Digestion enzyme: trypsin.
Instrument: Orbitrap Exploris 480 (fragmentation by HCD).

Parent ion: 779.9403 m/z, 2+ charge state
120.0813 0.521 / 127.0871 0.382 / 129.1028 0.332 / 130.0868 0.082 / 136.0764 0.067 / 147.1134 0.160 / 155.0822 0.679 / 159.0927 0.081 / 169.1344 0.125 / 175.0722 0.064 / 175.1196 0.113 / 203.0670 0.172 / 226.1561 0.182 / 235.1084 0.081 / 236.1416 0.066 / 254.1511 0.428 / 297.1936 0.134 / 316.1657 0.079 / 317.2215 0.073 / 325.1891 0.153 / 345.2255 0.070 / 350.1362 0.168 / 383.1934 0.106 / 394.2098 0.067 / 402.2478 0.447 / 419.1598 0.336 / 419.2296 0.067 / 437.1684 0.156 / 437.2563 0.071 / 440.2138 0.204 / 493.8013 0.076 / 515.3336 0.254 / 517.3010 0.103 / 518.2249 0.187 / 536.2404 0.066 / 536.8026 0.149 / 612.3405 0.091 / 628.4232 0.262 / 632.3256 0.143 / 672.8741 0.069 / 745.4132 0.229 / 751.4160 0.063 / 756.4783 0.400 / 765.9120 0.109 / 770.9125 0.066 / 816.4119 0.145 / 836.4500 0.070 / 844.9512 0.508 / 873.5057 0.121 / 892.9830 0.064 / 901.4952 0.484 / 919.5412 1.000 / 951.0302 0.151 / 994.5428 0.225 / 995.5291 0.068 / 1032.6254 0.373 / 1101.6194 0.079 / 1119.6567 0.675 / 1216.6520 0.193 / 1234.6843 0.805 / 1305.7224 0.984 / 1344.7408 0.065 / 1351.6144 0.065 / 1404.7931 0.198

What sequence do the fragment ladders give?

For the precursor at m/z 779.9403 in charge state 2+, the neutral mass is 1557.866 Da.

Reading from the C-terminal end, the y series starts at water plus a proton (19.018):
y1 175.1196: +156.1018 = R
y3 345.2255: +170.1059 = a gap that fits A + V, or G + L/I (order open)
y4 402.2478: +57.0223 = G
y5 515.3336: +113.0858 = L/I
y6 628.4232: +113.0896 = L/I
y7 756.4783: +128.0551 = Q
y8 919.5412: +163.0629 = Y
y9 1032.6254: +113.0842 = L/I
y10 1119.6567: +87.0313 = S
y11 1234.6843: +115.0276 = D
y12 1305.7224: +71.0381 = A
y13 1404.7931: +99.0707 = V
Remaining mass between the last y ion and MH+: 154.08 = a gap that fits G + P (order open)

b ions: N-terminus first, starting mass one proton (1.007):
b2 155.0822: +154.0749 = a gap that fits G + P (order open)
b3 254.1511: +99.0689 = V
b4 325.1891: +71.0380 = A
b5 440.2138: +115.0247 = D

Partial sequence: [154.0749]VADSLYQLLG[170.1059]R. I and L are not distinguished.

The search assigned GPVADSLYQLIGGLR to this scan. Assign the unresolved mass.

The gap of 154.0749 is GP, calculated 154.074.
The gap of 170.1059 is GL, calculated 170.106.
Whole peptide: calculated 1557.851 Da, measured 1557.866.

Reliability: secure
Explained peaks:
y1 +R 175.1196
y3 +GL 345.2255
y4 +G 402.2478
y5 +I 515.3336
y6 +L 628.4232
y7 +Q 756.4783
y8 +Y 919.5412
y9 +L 1032.6254
y10 +S 1119.6567
y11 +D 1234.6843
y12 +A 1305.7224
y13 +V 1404.7931
b2 +GP 155.0822
b3 +V 254.1511
b4 +A 325.1891
b5 +D 440.2138
b3-H2O 236.1416
a2 127.0871
a3 226.1561
a4 297.1936
int PVAD 383.1934
Y immonium 136.0764
Looks chimeric with: SDFSVIGTWKDDIKIDAEAVK/3 at m/z 779.74, with y1 147.1134, b2 203.0670, y3 317.2215, b3 350.1362, b4 437.1684, y5 517.3010, b5 536.2404, y6 632.3256, y7 745.4132, y8 873.5057, y10 1101.6194, y11 1216.6520, y12 1344.7408, b12 1351.6144